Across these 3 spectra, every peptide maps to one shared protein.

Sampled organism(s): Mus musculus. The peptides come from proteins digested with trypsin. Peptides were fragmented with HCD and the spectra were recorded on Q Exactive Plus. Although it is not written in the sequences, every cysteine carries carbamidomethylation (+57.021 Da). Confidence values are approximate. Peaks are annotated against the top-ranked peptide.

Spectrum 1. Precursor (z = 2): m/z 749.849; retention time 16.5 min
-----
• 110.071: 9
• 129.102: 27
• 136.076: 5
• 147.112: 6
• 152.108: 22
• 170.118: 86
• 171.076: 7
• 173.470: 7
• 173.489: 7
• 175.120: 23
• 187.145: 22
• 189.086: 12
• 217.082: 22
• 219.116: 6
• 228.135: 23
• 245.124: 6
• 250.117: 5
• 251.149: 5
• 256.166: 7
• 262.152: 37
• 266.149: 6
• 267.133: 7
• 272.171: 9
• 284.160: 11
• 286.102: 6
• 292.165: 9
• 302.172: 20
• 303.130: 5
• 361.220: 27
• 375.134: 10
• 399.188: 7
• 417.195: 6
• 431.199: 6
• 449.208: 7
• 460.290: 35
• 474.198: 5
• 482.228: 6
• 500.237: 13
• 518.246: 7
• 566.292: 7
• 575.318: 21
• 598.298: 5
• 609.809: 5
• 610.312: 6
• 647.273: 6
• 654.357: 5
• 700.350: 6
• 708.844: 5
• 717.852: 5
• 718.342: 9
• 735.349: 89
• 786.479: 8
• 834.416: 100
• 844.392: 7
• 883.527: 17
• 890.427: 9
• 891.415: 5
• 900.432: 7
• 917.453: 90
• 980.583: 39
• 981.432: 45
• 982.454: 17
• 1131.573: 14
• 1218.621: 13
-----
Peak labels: 175.120 = y1 | 262.152 = y2 | 361.220 = y3 | 460.290 = y4 | 575.318 = y5 | 735.349 = y6 | 834.416 = y7 | 598.298 = y9++ | 217.082 = b2 | 518.246 = b4 | 245.124 = y2-NH3 | 917.453 = y8-CH4SO | 482.228 = y8-H2O++ | 1218.621 = y10-CH4SO | 286.102 = b3-H2O | 500.237 = b4-H2O | 647.273 = b5-H2O | 700.350 = b6-CH4SO | 189.086 = a2 | 717.852 = precursor-CH4SO++ | 284.160 = int SK[hydroxyisobutyryl]-H2O | 302.172 = int SK[hydroxyisobutyryl] | 375.134 = int VCD | 431.199 = int SK[hydroxyisobutyryl]M[Oxidation]-H2O | 449.208 = int SK[hydroxyisobutyryl]M[Oxidation]
Best candidate: TDSK[hydroxyisobutyryl]M[Oxidation]VCDVVSR, probability 90%

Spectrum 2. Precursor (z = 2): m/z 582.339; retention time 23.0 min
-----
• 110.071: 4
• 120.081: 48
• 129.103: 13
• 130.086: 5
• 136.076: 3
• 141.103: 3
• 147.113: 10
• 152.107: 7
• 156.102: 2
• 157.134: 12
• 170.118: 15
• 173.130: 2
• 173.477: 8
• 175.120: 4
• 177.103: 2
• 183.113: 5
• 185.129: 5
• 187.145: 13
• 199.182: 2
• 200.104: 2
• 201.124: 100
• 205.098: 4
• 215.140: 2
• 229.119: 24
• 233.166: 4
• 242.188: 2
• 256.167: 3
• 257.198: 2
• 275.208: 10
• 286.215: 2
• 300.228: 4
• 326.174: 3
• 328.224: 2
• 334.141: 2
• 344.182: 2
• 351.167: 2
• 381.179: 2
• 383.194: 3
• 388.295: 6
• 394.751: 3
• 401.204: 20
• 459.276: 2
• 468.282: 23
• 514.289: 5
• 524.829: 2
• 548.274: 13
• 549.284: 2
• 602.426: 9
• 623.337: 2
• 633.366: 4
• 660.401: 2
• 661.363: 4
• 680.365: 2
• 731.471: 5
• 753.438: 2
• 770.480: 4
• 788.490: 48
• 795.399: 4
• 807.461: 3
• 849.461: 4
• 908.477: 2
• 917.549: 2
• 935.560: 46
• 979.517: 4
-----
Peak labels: 147.113 = y1 | 275.208 = y2 | 388.295 = y3 | 602.426 = y4 | 731.471 = y5 | 788.490 = y6 | 394.751 = y6++ | 935.560 = y7 | 468.282 = y7++ | 524.829 = y8++ | 229.119 = b2 | 129.103 = y1-H2O | 130.086 = y1-NH3 | 257.198 = y2-H2O | 770.480 = y6-H2O | 917.549 = y7-H2O | 459.276 = y7-H2O++ | 201.124 = a2 | 177.103 = int FG-CO | 205.098 = int FG | 242.188 = int IK | 300.228 = int K[hydroxyisobutyryl]I-CO | 326.174 = int EK[hydroxyisobutyryl]-H2O | 328.224 = int K[hydroxyisobutyryl]I | 334.141 = int FGE | 344.182 = int EK[hydroxyisobutyryl] | 383.194 = int GEK[hydroxyisobutyryl]-H2O | 401.204 = int GEK[hydroxyisobutyryl] | 514.289 = int GEK[hydroxyisobutyryl]I | 548.274 = int FGEK[hydroxyisobutyryl] | 120.081 = F immonium
Best candidate: DLFGEK[hydroxyisobutyryl]IKK, probability 90%

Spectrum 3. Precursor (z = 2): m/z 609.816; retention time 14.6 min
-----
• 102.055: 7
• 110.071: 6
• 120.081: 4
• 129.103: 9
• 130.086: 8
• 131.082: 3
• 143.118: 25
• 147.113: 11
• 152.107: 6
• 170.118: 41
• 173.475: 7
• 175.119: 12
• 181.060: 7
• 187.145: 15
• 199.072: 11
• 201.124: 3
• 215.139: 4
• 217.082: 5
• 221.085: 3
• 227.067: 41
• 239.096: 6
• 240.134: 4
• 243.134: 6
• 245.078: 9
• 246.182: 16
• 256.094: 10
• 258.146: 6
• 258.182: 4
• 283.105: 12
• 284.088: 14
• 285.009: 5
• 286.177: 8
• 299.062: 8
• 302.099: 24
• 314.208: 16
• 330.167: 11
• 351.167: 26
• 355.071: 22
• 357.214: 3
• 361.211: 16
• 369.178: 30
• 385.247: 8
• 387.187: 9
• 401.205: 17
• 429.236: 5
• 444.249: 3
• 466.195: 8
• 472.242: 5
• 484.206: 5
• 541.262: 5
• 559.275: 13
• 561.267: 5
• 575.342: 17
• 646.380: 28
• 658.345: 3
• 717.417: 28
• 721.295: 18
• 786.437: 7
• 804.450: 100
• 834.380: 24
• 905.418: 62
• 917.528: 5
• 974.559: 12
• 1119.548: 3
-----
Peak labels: 147.113 = y1 | 246.182 = y2 | 361.211 = y3 | 575.342 = y4 | 646.380 = y5 | 717.417 = y6 | 804.450 = y7 | 917.528 = y8 | 974.559 = y9 | 245.078 = b2 | 302.099 = b3 | 129.103 = y1-H2O | 130.086 = y1-NH3 | 786.437 = y7-H2O | 227.067 = b2-H2O | 284.088 = b3-H2O | 484.206 = b5-H2O | 102.055 = a1 | 217.082 = a2 | 201.124 = int IS | 240.134 = int GIS-H2O | 258.146 = int GIS | 258.182 = int AK[hydroxyisobutyryl]-CO | 286.177 = int AK[hydroxyisobutyryl] | 330.167 = int K[hydroxyisobutyryl]D | 357.214 = int AAK[hydroxyisobutyryl] | 401.205 = int AK[hydroxyisobutyryl]D | 429.236 = int K[hydroxyisobutyryl]DV | 444.249 = int SAAK[hydroxyisobutyryl] | 472.242 = int AAK[hydroxyisobutyryl]D
Best candidate: EDGISAAK[hydroxyisobutyryl]DVK, probability 90%

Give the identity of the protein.
Guanine nucleotide-binding protein G(o) subunit alpha (Gnao1, P18872).

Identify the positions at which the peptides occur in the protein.
EDGISAAKDVK (25-35), TDSKMVCDVVSR (102-113), DLFGEKIKK (273-281).

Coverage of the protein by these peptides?
Covered residues: 32/354 (9%).